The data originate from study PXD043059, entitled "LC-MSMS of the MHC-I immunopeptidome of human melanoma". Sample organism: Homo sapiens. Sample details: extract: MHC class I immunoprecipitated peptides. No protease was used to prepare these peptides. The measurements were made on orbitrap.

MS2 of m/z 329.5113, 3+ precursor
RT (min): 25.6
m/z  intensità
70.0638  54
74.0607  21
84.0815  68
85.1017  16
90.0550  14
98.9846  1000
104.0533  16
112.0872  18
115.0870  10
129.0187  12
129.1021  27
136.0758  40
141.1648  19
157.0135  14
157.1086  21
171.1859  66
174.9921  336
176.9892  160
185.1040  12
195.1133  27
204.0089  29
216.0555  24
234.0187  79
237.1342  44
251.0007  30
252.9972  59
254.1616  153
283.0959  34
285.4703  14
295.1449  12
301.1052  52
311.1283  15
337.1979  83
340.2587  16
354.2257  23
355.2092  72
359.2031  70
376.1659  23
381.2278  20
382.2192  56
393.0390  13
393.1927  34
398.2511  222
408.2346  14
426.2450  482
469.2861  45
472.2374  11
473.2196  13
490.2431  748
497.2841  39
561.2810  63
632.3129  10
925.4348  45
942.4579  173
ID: RPTAAPRSM (very high)
Monoisotopic mass: 985.5127 Da; Intensity explained: 45%; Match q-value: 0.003; Source protein: Anillin (ANLN, Q9NQW6); Position in protein: 26-34; Order not shown by the fragments: R1-P2, R7-M9
Peak identities:
490.24  y4
426.25  b4
398.25  a4
254.16  b2
337.20  b3-H2O
355.21  b3
561.28  y5
70.06  imm P
469.29  a5
237.13  b2-NH3
497.28  b5
393.19  y3
376.17  y3-NH3
74.06  imm T
112.09  imm R-NH3
104.05  imm M
408.23  b4-H2O
473.22  y4-NH3
472.24  y4-H2O
632.31  y6